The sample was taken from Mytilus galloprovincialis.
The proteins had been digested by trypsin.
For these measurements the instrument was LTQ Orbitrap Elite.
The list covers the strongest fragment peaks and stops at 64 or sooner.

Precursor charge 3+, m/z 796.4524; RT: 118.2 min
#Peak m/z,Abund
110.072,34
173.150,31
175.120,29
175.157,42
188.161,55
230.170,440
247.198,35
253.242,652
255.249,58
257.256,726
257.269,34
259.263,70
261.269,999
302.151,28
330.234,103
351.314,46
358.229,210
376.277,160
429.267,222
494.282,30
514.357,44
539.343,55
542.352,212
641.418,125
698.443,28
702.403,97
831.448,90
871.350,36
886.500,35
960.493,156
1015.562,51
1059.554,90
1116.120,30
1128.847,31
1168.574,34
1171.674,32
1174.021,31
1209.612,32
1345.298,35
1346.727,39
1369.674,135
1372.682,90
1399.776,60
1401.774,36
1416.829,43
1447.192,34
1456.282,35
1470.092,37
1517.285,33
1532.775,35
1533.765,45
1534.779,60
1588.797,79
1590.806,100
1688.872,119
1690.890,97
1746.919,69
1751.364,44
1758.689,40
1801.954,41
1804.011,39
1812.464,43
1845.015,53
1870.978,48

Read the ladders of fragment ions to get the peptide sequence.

Converting the precursor at m/z 796.4524 (3+) to neutral mass gives 2386.335 Da.

y series | from C-terminus | start H2O + H+ (19.018):
y1 376.277: +357.259 = K(+229.16)
y2 539.343: +163.066 = Y
y3 702.403: +163.060 = Y
y4 831.448: +129.045 = E
y5 960.493: +129.045 = E
y6 1059.554: +99.061 = V
y7 1416.829: +357.275 = K(+229.16)
Remainder from the last y ion to MH+: 970.51 = an unresolved gap

b ions: N-terminus first, starting mass one proton (1.007):
b1 358.229: +357.222 = Q with the terminal +229.16
b2 429.267: +71.038 = A
b3 542.352: +113.085 = L/I
b4 641.418: +99.066 = V
b5 698.443: +57.025 = G

Between the cleavages of b 698.443 and y 1416.829, by the precursor mass: 273.08 = an unresolved gap

These steps get as far as (+229.16)-QALVG[273.08]K(+229.16)VEEYYK(+229.16), leaving the gaps open. Mass does not tell L from I, so L stands for either.

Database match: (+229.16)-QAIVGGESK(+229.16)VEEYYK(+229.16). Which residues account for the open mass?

273.08 Da is GES, whose residues add up to 273.096.
Peptide mass: 2386.335 Da (calculated).

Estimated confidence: 99%
Assignments:
ion	m/z
intact tag	230.17
b2	429.27
b3	542.35
b1	358.23
y1	376.28
y5	960.49
b4	641.42
a1	330.23
y3	702.40
y6	1059.55
y4	831.45
y11	1746.92
y7-NH3	1399.78
y2	539.34
y14²⁺	1015.56
a3	514.36
y7	1416.83
b5	698.44